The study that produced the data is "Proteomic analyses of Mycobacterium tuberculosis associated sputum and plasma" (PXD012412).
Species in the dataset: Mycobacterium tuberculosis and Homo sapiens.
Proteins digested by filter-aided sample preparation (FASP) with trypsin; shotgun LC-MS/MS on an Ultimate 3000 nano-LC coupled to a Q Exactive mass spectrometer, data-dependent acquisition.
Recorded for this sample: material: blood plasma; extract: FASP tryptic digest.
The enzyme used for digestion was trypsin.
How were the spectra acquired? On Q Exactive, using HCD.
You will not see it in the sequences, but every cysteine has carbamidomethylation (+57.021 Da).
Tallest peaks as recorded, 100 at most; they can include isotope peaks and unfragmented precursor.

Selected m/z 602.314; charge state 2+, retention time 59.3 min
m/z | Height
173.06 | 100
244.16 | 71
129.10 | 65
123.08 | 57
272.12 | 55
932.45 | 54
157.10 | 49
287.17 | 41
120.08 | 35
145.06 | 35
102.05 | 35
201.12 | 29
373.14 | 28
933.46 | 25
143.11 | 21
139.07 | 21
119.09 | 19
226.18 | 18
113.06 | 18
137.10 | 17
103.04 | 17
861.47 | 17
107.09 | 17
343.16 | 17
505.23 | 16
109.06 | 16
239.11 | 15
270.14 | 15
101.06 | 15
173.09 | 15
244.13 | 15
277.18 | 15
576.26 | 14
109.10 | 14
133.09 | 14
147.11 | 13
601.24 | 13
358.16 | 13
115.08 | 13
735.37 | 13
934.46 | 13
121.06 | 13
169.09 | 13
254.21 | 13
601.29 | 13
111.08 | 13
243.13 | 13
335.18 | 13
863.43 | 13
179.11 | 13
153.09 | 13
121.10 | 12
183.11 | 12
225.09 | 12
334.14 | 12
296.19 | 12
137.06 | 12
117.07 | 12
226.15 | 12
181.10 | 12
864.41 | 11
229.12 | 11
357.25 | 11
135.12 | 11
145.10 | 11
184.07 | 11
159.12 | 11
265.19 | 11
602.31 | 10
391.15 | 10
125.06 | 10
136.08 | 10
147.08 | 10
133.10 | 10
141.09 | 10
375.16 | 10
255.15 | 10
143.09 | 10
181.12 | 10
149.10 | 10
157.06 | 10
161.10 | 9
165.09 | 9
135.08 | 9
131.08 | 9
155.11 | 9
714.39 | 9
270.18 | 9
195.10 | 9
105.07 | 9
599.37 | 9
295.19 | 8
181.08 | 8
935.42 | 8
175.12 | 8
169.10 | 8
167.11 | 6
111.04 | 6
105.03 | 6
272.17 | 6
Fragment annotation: 147.11 -> y1 | 244.16 -> y2 | 357.25 -> y3 | 599.37 -> y5 | 714.39 -> y6 | 861.47 -> y7 | 173.06 -> b1 | 272.12 -> b2 | 343.16 -> b3 | 129.10 -> y1-H2O | 226.15 -> y2-H2O | 145.06 -> a1 | 244.13 -> a2 | 602.31 -> parent^2 | 334.14 -> internal AFD | 358.16 -> internal DLE | 505.23 -> internal FDLE | 102.05 -> imm. E | 120.08 -> imm. F
First choice: (+43.01)-EVAFDLEIPK
Confidence: strong
Modifications: carbamylation on the N-terminus
Chemical formula: C55H86N12O18
Calculated mass: 1202.6183 Da
Organism: Homo sapiens
Measured neutral mass: 1202.613 Da
Residues the ladder does not order: L6-E7